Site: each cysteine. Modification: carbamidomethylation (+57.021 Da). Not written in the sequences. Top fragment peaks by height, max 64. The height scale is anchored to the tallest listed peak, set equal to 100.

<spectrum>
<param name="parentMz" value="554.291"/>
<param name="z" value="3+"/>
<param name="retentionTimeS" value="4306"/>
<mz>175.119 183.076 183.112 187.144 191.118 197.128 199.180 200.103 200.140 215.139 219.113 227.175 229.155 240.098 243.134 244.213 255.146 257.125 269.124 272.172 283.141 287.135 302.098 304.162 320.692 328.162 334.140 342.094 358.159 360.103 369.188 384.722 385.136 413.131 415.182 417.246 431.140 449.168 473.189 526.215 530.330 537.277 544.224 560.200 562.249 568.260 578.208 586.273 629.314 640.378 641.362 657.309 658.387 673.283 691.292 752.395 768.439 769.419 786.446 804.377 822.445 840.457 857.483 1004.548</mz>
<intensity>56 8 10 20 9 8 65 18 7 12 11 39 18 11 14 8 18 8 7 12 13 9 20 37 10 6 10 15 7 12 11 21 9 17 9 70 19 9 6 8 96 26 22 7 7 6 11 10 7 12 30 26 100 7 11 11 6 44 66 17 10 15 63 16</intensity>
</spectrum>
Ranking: {"ILEDDAFAQQLIER": 0.99}
Mods: none | Formula: C73H117N19O25 | Matched intensity: 76% | Bonds covered: 10 of 13 | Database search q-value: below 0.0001 | Protein's organism: Entamoeba histolytica | Precursor neutral mass: 1659.851 Da | Stretches of unproven order: E3-D5
Peak identities: y1 = 175.119; internal-AF-CO = 191.118; a2 = 199.180; internal-AQ = 200.103; internal-LE-CO = 215.139; internal-AF = 219.113; b2 = 227.175; internal-LE = 243.134; internal-QQ = 257.125; y2-NH3 = 287.135; internal-DDA = 302.098; y2 = 304.162; y5-H2O^2 = 320.692; internal-AQQ = 328.162; internal-DAF = 334.140; internal-EDD-H2O = 342.094; internal-LED = 358.159; internal-EDD = 360.103; y6-H2O^2 = 384.722; y3 = 417.246; internal-EDDA = 431.140; internal-DDAF = 449.168; internal-LEDD = 473.189; y4 = 530.330; b5-H2O = 568.260; b5 = 586.273; a6 = 629.314; y5-H2O = 640.378; y5-NH3 = 641.362; b6 = 657.309; y5 = 658.387; y6-H2O = 768.439; y6-NH3 = 769.419; y6 = 786.446; b7 = 804.377; y7-NH3 = 840.457; y7 = 857.483; y8 = 1004.548

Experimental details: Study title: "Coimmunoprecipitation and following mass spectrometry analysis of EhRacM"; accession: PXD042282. This one is from Entamoeba histolytica HM-1:IMSS. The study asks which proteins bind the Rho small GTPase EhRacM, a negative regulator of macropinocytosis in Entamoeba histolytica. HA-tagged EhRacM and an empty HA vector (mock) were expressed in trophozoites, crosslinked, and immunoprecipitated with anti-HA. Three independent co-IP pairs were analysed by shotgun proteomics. The sample: strain: HM-1:IMSS; material: trophozoites; genotype: HA-EhRacM overexpression; treatment: DSP crosslinking; medium: BIS medium; extract: anti-HA co-immunoprecipitation eluate. Cleaved with trypsin. The measurements were made on Orbitrap Fusion Lumos.